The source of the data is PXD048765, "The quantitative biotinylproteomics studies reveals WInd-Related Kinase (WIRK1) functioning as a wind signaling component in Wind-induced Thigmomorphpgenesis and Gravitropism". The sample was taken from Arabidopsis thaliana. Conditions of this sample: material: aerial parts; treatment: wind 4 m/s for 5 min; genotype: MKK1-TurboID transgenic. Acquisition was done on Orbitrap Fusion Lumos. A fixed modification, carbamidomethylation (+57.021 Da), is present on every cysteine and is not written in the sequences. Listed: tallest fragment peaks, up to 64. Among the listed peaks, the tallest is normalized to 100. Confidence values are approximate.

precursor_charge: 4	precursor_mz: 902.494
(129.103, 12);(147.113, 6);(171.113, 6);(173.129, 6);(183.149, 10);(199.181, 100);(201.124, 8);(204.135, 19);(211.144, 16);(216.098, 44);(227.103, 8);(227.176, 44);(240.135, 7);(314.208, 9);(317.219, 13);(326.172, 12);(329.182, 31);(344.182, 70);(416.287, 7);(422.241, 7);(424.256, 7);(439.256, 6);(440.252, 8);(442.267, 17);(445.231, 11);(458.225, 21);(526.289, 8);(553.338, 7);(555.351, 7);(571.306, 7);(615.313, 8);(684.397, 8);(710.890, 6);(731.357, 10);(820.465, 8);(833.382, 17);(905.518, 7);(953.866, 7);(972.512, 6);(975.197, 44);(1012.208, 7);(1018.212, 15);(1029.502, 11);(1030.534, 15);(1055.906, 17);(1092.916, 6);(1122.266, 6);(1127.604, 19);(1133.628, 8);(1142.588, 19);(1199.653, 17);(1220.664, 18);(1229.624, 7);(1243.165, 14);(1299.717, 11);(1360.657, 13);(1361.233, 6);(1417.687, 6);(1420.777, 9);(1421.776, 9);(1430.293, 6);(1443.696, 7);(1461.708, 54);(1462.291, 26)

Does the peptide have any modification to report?
Yes. To be listed: oxidation on M27.

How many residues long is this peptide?
The peptide has 33 residues.

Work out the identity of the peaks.
147.113 = y(1) +K, 204.135 = y(2) +G, 317.219 = y(3) +I, 416.287 = y(4) +V, 905.518 = y(8), 1133.628 = y(10) +DL, 1220.664 = y(11) +S, 1420.777 = y(13) +SL, 710.890 = y(13)++, 1030.534 = y(19)++, 1199.653 = y(22)++ +PIK, 1243.165 = y(23)++ +S, 1299.717 = y(24)++ +L, 1462.291 = y(27)++ +PEV, 975.197 = y(27)+++, 1018.212 = y(28)+++ +E, 1055.906 = y(29)+++ +L, 1127.604 = y(31)+++ +SQ, 227.176 = b(2) +II, 314.208 = b(3) +S, 442.267 = b(4) +Q, 555.351 = b(5) +L, 684.397 = b(6) +E, 129.103 = y(1)-H2O, 1430.293 = y(27)-CH4SO++, 424.256 = b(4)-H2O, 199.181 = a(2), 171.113 = int IG, 173.129 = int IS-CO, 183.149 = int PI-CO, 201.124 = int IS, 211.144 = int PI, 216.098 = int SQ, 227.103 = int EP, 326.172 = int PEV, 329.182 = int ISQ, 439.256 = int PEVL, 458.225 = int SQLE, 526.289 = int PEVLS, 1421.776 = y(13) M+1

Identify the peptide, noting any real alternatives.
1. IISQLEPEVLSPIKPADDQLSLSDLDM[+15.9949]VKVIGK (confidence 0.99)

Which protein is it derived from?
Mitogen-activated protein kinase kinase 2 (MKK2, Q9S7U9), residues 46 to 78.

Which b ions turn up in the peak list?
b2, b3, b4, b5 and b6.

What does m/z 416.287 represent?
The annotation at m/z 416.287 is y(4), which stands for the last 4 residues (VIGK), charge 1+.